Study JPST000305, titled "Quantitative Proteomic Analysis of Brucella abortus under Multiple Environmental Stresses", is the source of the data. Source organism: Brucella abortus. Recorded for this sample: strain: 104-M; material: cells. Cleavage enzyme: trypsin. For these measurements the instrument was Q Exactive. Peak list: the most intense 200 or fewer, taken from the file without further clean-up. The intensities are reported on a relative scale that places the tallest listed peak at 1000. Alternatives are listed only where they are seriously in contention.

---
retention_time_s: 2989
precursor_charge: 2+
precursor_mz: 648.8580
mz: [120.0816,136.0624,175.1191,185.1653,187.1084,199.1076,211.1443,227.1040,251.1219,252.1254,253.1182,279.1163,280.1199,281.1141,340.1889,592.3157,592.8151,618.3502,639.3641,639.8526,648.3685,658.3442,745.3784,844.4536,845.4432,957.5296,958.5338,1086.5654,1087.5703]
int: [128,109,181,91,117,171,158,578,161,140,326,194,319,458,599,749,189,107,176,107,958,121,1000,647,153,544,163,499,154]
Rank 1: IPELVSQAFHR
Reliability: 99%
Precursor mass error: +2.2 ppm
Matched intensity: 68%
Bonds covered: 7 of 10
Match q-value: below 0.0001
Ions assigned: 745.3784 [y6], 592.3157 [y10^2+], 844.4536 [y7], 340.1889 [b3], 227.1040 [internal-PE], 957.5296 [y8], 1086.5654 [y9], 592.8151 [y10^2+ 13C], 175.1191 [y1], 639.3641 [b6], 199.1076 [internal-PE-28], 958.5338 [y8 13C], 211.1443 [b2], 1087.5703 [y9 13C], 120.0816 [imm. F], 658.3442 [y5], 187.1084 [internal-VS], 639.8526 [precursor-18^2+]